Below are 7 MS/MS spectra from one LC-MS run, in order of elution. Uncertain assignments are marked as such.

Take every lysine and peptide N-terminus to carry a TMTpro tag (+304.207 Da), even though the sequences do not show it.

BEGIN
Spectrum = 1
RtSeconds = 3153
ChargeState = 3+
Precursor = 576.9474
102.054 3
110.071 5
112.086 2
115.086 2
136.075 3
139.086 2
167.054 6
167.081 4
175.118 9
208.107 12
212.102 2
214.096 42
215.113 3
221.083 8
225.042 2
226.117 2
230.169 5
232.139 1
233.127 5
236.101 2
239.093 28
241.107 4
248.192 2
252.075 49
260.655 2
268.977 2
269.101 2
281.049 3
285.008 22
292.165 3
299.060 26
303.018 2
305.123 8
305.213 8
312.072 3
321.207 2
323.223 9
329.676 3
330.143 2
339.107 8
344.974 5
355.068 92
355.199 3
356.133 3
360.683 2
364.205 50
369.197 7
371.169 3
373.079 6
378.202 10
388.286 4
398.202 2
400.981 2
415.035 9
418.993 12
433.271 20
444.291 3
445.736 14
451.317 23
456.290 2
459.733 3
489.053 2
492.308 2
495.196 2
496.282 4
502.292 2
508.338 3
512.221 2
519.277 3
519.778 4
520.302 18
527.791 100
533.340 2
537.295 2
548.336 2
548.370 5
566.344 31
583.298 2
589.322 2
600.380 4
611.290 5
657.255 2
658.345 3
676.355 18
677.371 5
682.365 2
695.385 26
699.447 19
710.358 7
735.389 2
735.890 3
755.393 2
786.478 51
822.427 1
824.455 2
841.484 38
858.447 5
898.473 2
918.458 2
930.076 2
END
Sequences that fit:
- QSSS(ph)PYEDK: 0.60
- QSS(ph)SPYEDK: 0.35
The fragments leave the site open.
Ions assigned (top candidate): {"immonium E": 102.054, "immonium Y": 136.075, "whole tag": 305.213, "b1": 433.271, "y1": 451.317, "a2": 492.308, "b2-H2O": 502.292, "b2": 520.302, "y2-H2O": 548.336, "y2": 566.344, "b3-H2O": 589.322, "b4-H3PO4": 676.355, "y3-H2O": 677.371, "y3": 695.385, "y4": 858.447}

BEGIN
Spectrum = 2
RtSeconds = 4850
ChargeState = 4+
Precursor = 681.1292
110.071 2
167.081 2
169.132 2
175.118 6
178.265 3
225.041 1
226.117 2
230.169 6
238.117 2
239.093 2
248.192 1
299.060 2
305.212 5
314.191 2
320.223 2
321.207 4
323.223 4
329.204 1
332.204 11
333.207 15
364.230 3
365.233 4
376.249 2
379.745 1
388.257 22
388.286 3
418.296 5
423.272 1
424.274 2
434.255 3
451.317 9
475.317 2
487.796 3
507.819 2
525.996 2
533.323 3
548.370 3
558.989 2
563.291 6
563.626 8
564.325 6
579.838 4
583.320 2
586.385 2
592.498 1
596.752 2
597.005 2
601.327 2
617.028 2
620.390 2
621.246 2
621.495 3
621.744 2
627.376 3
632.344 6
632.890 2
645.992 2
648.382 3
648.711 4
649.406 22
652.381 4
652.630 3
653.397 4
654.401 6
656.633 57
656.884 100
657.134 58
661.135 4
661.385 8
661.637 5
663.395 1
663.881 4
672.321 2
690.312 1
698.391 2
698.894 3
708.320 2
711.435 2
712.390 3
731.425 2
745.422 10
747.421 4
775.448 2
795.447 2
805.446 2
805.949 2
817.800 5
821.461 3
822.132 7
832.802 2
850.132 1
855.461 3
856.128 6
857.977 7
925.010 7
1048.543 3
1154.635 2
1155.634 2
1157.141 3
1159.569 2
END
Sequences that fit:
- EVIEASDKEGLS(ph)PAKR: 0.55
Ions assigned: {"y1": 175.118, "whole tag": 305.212, "y4-NH3²⁺": 379.745, "y4²⁺": 388.257, "b1": 434.255, "y7-H3PO4²⁺": 507.819, "b2": 533.323, "precursor-H3PO4⁴⁺": 656.633, "precursor-H3PO4⁴⁺ 13C": 656.884, "precursor-H3PO4⁴⁺ 13C2": 657.134, "b4": 775.448, "b9²⁺": 805.446, "b9²⁺ 13C": 805.949, "b12-H3PO4²⁺": 925.010, "b7": 1048.543}

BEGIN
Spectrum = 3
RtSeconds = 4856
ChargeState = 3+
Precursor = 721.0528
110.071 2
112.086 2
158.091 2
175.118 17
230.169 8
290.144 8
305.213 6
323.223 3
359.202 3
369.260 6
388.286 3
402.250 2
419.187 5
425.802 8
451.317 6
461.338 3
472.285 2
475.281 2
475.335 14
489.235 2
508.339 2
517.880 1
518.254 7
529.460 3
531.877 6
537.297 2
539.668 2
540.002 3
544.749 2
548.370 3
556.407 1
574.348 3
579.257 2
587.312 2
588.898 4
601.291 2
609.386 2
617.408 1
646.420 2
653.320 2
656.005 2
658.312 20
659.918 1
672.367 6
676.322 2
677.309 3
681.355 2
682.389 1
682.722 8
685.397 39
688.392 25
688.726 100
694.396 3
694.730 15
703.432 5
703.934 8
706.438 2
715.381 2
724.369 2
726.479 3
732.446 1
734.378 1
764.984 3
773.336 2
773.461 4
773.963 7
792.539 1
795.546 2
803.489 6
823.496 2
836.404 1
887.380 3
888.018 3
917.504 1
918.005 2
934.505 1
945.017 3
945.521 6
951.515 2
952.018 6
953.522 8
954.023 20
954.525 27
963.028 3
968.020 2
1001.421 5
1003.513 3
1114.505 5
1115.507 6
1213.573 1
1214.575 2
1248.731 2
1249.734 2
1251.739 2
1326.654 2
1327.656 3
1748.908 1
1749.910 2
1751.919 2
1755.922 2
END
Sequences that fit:
- KLVINGGN(deam)GT(ph)VEDR: 0.90
Modified residues: deamidation on N8 and phosphorylation on T10
Backbone bonds with an ion: 11 of 13
Ions assigned: {"immonium R-NH3": 112.086, "y1-NH3": 158.091, "y1": 175.118, "y2": 290.144, "whole tag": 305.213, "b1²⁺": 369.260, "y3": 419.187, "b2²⁺": 425.802, "b3²⁺": 475.335, "y4": 518.254, "b4²⁺": 531.877, "b5²⁺": 588.898, "y5-H3PO4": 601.291, "b6²⁺": 617.408, "y6-H3PO4": 658.312, "precursor-H3PO4³⁺": 688.392, "b8²⁺": 703.432, "b8²⁺ 13C": 703.934, "precursor-NH3³⁺": 715.381, "y7-H3PO4": 773.336, "b10-H3PO4²⁺": 773.461, "b10-H3PO4²⁺ 13C": 773.963, "y9-H3PO4": 887.380, "y10-H3PO4": 1001.421, "y11-H3PO4": 1114.505, "y11-H3PO4 13C": 1115.507, "y12-H3PO4": 1213.573, "y13-H3PO4": 1326.654}

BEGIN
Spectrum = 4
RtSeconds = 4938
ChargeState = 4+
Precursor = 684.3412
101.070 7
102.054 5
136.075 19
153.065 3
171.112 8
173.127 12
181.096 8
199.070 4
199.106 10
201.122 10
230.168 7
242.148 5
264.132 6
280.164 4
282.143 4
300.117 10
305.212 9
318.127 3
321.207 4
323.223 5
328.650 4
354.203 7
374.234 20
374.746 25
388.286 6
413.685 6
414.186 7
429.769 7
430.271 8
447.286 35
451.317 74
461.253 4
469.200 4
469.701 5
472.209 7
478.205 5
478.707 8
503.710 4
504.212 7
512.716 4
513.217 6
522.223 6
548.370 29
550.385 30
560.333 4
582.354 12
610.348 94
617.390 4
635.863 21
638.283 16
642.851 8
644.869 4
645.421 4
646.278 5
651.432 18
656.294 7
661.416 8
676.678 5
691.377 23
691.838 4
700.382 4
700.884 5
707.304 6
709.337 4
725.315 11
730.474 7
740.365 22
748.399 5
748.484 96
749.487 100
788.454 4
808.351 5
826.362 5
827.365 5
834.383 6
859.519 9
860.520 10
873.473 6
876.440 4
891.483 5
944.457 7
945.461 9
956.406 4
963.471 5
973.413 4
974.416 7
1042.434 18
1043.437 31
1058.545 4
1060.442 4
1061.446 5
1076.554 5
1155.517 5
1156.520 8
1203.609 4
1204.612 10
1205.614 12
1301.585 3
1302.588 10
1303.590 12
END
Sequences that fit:
- AAYPPSYSNPPVYHGNS(ph)PK: 0.90
Modified residues: phosphorylation on S17
Backbone bonds with an ion: 7 of 18
Ions assigned: {"immonium Y": 136.075, "int. PPS-H2O": 264.132, "int. PPS": 282.143, "whole tag": 305.212, "b2": 447.286, "y1": 451.317, "y2": 548.370, "a3": 582.354, "b3": 610.348, "y3-H3PO4": 617.390, "y9-H3PO4²⁺": 642.851, "int. PPSYSN": 646.278, "y10-H3PO4²⁺": 691.377, "y9²⁺": 691.838, "y10²⁺": 740.365, "y11-H3PO4²⁺": 748.399, "y5-H3PO4": 788.454, "b6-H2O": 873.473, "b6": 891.483, "b15-H2O²⁺": 944.457}

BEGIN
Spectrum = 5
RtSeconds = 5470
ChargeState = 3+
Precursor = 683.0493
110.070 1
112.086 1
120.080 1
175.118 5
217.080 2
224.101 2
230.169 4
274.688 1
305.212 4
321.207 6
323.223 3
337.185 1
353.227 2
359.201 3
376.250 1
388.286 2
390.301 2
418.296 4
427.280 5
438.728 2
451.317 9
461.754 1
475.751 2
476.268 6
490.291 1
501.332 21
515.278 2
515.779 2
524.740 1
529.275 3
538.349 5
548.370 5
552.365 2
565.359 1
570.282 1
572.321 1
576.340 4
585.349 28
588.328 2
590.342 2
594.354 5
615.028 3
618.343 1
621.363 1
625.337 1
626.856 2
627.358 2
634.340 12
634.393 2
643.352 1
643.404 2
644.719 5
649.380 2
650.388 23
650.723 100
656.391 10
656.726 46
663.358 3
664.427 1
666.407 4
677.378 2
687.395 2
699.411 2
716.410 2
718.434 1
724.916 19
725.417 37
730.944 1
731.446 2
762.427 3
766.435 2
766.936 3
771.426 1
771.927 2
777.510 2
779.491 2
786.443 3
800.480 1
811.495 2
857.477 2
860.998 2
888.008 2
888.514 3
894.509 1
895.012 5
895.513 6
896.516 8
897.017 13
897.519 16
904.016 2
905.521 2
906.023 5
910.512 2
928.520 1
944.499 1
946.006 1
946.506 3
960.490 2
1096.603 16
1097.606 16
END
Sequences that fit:
- LT(ph)PVRPAAASPIVSGAR: 0.99
Modified residues: phosphorylation on T2
Backbone bonds with an ion: 9 of 16
Ions assigned: {"immonium R-NH3": 112.086, "y1": 175.118, "whole tag": 305.212, "int. PVR": 353.227, "a1": 390.301, "b1": 418.296, "b5-H3PO4²⁺": 427.280, "b5²⁺": 476.268, "b2-H3PO4": 501.332, "y13-NH3²⁺": 618.343, "y13²⁺": 626.856, "y13²⁺ 13C": 627.358, "precursor-H3PO4³⁺": 650.388, "precursor-NH3³⁺": 677.378, "y7": 699.411, "y15²⁺": 724.916, "b12-H3PO4²⁺": 730.944, "b12-H3PO4²⁺ 13C": 731.446, "y16-H3PO4²⁺": 766.435, "y16-H3PO4²⁺ 13C": 766.936, "b12-NH3²⁺": 771.426, "b12-NH3²⁺ 13C": 771.927, "y8": 786.443, "y9": 857.477, "y10-H2O": 910.512, "y10": 928.520, "y12": 1096.603, "y12 13C": 1097.606}

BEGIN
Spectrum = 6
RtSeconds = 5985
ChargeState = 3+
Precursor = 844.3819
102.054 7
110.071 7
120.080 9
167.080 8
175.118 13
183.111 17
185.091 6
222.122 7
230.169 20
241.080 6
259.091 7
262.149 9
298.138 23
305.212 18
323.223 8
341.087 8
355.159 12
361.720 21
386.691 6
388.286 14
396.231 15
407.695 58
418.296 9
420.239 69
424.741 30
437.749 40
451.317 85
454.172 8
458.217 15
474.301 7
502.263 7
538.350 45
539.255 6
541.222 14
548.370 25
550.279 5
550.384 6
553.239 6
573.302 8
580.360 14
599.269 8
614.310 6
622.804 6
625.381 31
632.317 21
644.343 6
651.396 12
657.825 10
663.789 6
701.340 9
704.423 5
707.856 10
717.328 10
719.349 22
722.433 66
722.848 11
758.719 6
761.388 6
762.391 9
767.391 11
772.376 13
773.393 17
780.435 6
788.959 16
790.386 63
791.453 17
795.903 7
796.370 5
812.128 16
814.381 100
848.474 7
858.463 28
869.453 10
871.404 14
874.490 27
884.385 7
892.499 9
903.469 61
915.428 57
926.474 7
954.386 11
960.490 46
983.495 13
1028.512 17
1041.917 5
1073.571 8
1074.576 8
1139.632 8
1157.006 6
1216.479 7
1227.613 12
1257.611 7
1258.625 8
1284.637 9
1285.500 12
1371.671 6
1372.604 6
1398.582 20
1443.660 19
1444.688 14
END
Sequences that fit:
- DPDSALGIS(ph)DGETS(ph)PSSK: 0.95
Modified residues: phosphorylation on S9 and phosphorylation on S14
Backbone bonds with an ion: 11 of 17
Ions assigned: {"immonium E": 102.054, "whole tag": 305.212, "y4²⁺": 361.720, "y5-H3PO4²⁺": 396.231, "b1": 420.239, "y1": 451.317, "y2": 538.350, "b3-H2O": 614.310, "y3": 625.381, "b3": 632.317, "b4-H2O": 701.340, "y4-H2O": 704.423, "b4": 719.349, "y4": 722.433, "a5": 762.391, "b5-H2O": 772.376, "b5": 790.386, "y5-H3PO4": 791.453, "y6-H3PO4": 892.499, "b6": 903.469, "b7": 960.490, "b8": 1073.571, "b8 13C": 1074.576, "b10-H3PO4": 1257.611, "b10-H3PO4 13C": 1258.625}

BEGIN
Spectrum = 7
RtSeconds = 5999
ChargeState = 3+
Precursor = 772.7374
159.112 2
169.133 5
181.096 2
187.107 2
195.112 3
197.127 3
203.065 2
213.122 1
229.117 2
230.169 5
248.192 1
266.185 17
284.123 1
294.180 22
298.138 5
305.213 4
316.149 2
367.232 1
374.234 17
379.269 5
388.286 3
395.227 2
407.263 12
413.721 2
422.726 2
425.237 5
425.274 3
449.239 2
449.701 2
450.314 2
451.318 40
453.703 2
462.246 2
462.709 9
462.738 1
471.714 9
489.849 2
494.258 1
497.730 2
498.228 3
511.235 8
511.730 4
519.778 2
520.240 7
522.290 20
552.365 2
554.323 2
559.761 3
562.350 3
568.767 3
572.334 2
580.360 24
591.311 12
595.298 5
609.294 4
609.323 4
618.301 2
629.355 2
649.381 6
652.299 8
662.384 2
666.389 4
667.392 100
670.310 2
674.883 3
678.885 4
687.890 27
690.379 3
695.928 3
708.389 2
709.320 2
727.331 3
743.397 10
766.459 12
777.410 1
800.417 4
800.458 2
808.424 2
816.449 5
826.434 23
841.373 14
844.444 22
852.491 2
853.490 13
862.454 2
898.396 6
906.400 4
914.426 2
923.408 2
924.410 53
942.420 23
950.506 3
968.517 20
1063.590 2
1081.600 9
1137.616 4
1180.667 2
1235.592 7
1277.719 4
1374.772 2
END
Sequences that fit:
- S(ph)PTGNTPPVIDSVSEK: 0.99
Modified residues: phosphorylation on S1
Backbone bonds with an ion: 13 of 15
Ions assigned: {"int. SV-CO": 159.112, "int. PV-CO": 169.133, "int. SV": 187.107, "int. PP": 195.112, "int. PV": 197.127, "int. DS": 203.065, "int. ID": 229.117, "int. PPV": 294.180, "int. IDS-H2O": 298.138, "whole tag": 305.213, "int. IDS": 316.149, "int. TPPV": 395.227, "int. PPVI": 407.263, "int. PVID": 425.237, "y1": 451.318, "int. PPVID": 522.290, "y2-H2O": 562.350, "b3-H3PO4": 572.334, "y2": 580.360, "int. PPVIDS": 609.323, "b4-H3PO4": 629.355, "y3-H2O": 649.381, "b3-H2O": 652.299, "y3": 667.392, "b3": 670.310, "y10-H2O²⁺": 678.885, "y10²⁺": 687.890, "b4-H2O": 709.320, "b4": 727.331, "b5-H3PO4": 743.397, "y4": 766.459, "b5": 841.373, "b6-H3PO4": 844.444, "y5": 853.490, "a6": 914.426, "b6-H2O": 924.410, "b6": 942.420, "y6-H2O": 950.506, "y6": 968.517, "y7-H2O": 1063.590, "y7": 1081.600, "b9-H3PO4": 1137.616, "y8": 1180.667, "b9": 1235.592, "y9": 1277.719, "y10": 1374.772}

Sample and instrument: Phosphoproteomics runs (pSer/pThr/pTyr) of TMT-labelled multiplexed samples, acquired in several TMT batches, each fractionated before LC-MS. Recorded for this sample: fraction: 5. The proteins were cleaved with trypsin. Peptides were fragmented with HCD.